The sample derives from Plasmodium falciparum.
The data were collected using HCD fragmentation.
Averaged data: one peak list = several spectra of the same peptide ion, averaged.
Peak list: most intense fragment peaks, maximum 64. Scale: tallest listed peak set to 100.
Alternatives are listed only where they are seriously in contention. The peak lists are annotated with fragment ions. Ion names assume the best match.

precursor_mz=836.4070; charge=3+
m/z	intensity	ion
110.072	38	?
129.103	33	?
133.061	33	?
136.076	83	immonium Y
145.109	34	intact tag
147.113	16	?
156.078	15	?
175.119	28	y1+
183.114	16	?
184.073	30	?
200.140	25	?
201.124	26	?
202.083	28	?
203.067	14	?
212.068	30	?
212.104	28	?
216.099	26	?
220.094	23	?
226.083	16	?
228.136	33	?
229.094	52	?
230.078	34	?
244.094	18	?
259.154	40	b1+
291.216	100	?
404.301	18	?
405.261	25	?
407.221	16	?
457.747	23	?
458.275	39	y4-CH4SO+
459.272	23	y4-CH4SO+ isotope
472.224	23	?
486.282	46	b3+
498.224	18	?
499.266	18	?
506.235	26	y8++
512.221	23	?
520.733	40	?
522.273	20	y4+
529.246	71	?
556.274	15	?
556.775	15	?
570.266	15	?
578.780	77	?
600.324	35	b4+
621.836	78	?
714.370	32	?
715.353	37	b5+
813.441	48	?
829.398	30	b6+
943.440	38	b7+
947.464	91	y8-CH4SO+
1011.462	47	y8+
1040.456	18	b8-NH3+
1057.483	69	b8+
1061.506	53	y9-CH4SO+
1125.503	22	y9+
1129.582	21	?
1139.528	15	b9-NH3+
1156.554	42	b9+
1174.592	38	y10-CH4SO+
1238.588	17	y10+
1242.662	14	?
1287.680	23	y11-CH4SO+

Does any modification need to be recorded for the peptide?
Modified: yes (an iTRAQ 4-plex tag on the N-terminus and oxidation on M17).

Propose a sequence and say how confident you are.
(itraq4)-NINNDNNNVILNPNYDM(ox)ISR (prob. 99%)